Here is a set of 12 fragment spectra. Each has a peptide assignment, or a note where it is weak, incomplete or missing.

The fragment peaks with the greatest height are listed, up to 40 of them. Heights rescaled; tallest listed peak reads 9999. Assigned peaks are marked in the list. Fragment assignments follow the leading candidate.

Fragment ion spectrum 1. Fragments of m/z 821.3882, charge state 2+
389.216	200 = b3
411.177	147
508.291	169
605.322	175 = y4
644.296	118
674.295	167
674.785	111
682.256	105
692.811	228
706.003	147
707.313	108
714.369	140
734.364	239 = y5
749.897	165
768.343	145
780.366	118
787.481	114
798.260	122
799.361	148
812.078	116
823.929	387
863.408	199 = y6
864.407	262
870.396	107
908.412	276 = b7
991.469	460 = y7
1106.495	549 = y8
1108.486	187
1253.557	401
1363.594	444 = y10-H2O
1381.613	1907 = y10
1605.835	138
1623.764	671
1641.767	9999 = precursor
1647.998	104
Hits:
  FIQFDQEEDTK(hib)R (confidence 90%)
Calculated monoisotopic mass: 1640.7682 Da

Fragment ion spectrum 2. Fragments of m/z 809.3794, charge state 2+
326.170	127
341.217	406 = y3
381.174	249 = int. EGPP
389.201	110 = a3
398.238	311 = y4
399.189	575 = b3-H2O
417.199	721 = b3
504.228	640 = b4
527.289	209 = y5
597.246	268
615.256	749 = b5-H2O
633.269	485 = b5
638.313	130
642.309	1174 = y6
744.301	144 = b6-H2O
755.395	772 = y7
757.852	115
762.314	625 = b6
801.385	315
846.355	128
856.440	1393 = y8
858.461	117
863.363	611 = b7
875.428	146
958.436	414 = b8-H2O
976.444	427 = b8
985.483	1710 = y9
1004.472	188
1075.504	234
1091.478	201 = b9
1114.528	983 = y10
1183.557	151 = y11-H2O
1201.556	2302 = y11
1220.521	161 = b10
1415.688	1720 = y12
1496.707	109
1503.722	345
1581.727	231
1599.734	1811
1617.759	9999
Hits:
  DSK(hib)SEETLDEGPPK (confidence 90%)
Calculated monoisotopic mass: 1616.7417 Da

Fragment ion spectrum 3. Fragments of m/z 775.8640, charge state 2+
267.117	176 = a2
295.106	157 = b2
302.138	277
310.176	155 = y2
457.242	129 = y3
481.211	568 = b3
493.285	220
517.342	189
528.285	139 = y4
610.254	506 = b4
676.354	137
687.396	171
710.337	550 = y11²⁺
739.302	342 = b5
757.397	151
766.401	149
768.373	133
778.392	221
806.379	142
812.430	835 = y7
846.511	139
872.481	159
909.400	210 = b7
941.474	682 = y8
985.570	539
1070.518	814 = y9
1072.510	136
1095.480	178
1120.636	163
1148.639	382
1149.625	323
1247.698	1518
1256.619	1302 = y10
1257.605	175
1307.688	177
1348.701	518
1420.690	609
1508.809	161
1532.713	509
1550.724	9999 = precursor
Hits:
  MYK(cm)EEGLNAFYK (confidence 75%)

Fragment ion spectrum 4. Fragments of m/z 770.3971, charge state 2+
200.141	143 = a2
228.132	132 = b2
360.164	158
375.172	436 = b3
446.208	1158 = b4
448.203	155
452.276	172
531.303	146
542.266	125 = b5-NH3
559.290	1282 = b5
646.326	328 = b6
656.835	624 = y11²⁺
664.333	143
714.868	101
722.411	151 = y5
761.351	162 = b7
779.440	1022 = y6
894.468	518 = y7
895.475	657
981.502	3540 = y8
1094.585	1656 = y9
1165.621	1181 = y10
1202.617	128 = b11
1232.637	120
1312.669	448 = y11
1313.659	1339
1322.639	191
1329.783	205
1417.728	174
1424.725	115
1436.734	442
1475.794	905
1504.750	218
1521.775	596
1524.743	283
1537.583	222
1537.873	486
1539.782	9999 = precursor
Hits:
  NIM(ox)ALSDGGK(hib)LYR (confidence 85%)
Calculated monoisotopic mass: 1538.7763 Da

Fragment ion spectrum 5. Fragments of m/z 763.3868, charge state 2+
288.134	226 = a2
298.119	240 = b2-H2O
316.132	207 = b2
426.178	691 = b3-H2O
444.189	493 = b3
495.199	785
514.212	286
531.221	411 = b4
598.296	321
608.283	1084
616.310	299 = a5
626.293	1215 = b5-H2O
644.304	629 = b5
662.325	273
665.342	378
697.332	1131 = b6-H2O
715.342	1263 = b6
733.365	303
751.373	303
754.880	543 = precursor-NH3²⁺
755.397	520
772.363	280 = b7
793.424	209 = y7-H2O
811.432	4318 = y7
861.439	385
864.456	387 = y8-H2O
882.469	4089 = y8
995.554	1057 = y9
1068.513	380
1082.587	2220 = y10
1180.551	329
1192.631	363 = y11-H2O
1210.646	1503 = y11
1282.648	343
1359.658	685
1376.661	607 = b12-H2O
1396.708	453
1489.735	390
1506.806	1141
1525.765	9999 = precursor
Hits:
  EWQSLAGPHSSK(hib)L (confidence 90%)
Calculated monoisotopic mass: 1524.7573 Da

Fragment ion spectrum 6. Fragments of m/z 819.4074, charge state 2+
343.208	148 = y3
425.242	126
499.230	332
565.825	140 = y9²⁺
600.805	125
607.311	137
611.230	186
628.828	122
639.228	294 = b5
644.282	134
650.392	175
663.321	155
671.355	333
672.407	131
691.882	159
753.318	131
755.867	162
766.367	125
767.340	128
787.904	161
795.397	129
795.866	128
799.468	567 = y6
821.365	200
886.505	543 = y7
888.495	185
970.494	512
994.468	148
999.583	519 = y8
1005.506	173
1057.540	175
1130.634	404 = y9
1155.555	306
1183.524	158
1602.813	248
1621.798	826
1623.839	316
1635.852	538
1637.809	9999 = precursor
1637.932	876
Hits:
  M(ox)C(cam)SLMLSK(hib)ELPAR (confidence 35%)

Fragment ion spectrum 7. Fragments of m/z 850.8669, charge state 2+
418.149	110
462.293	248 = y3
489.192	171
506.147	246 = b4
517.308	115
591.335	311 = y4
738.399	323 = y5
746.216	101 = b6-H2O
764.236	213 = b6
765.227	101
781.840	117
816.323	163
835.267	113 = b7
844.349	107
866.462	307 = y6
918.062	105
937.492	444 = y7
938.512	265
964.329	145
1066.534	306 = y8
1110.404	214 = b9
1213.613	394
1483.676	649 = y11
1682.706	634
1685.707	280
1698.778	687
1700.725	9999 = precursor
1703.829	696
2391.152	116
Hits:
  GC(cam)C(cam)QEEAQFETK(hib)K (confidence 85%)
Calculated monoisotopic mass: 1699.7182 Da

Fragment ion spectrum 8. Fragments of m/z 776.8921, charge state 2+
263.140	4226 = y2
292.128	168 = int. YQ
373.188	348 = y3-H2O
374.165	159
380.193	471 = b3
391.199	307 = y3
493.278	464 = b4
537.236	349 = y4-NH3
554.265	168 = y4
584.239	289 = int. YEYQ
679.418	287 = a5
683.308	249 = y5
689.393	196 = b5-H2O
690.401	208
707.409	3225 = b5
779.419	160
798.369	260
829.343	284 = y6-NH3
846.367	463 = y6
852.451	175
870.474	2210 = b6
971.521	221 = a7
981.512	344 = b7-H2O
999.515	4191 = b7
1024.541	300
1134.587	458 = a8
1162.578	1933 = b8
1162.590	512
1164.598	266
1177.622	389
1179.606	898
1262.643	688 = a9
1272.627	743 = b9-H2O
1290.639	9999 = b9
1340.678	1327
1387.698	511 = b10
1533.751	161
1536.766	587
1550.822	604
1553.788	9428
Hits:
  EHLLK(hib)YEYQPF (confidence 90%)
Calculated monoisotopic mass: 1551.7609 Da

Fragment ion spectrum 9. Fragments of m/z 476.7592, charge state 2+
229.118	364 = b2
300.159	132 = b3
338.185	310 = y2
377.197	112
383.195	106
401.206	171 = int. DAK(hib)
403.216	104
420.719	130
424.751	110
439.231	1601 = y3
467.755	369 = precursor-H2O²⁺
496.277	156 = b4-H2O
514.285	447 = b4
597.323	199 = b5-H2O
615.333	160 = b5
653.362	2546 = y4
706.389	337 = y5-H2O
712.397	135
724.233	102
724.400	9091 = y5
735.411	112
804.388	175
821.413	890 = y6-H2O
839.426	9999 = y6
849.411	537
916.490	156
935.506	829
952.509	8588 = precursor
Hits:
  IDAK(hib)TYR (confidence 90%)
Calculated monoisotopic mass: 951.5025 Da

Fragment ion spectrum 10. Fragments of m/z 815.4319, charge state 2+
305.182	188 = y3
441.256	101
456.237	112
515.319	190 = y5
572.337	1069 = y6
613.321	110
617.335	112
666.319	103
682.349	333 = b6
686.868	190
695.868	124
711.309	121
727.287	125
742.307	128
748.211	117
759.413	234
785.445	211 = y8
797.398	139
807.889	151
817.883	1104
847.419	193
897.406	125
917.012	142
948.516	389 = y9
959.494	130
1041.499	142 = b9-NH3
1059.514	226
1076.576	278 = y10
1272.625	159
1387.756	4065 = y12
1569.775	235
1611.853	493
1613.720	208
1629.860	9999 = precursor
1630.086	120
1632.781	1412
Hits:
  GGQPK(hib)QYNVGPLASK (confidence 90%)
Calculated monoisotopic mass: 1628.8522 Da

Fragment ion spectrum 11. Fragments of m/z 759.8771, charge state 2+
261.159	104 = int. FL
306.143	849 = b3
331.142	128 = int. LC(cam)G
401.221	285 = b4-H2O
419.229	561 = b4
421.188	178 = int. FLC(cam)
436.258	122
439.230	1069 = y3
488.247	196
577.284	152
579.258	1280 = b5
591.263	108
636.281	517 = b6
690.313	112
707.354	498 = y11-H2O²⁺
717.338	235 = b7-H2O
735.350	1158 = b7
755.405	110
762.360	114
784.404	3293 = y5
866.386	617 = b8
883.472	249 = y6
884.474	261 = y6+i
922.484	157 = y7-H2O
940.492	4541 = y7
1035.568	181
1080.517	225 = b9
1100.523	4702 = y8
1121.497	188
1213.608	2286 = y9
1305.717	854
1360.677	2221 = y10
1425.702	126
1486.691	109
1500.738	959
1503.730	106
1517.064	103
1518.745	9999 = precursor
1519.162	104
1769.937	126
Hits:
  SAFLC(cam)GVMK(hib)TYR (confidence 90%)
Calculated monoisotopic mass: 1517.7371 Da

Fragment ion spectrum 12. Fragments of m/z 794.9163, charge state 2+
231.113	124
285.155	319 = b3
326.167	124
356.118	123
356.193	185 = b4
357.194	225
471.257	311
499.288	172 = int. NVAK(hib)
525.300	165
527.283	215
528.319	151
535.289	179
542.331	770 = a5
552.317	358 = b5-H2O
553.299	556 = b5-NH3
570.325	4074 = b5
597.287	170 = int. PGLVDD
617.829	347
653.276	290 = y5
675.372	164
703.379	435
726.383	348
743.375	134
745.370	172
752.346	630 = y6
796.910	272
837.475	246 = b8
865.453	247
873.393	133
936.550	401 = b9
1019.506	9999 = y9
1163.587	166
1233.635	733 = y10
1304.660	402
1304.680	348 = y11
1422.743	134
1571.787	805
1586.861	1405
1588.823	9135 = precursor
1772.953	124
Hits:
  ANVAK(hib)PGLVDDFEK (confidence 40%)

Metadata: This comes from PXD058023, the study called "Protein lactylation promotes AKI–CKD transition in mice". The sample comes from Mus musculus. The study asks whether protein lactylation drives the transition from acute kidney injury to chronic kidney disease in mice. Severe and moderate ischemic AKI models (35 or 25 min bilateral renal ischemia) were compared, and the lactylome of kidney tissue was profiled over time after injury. Protein cleavage by trypsin. The spectra were recorded on timsTOF Pro. Where isotope peaks gave a fragment's charge, it was converted to its singly charged m/z.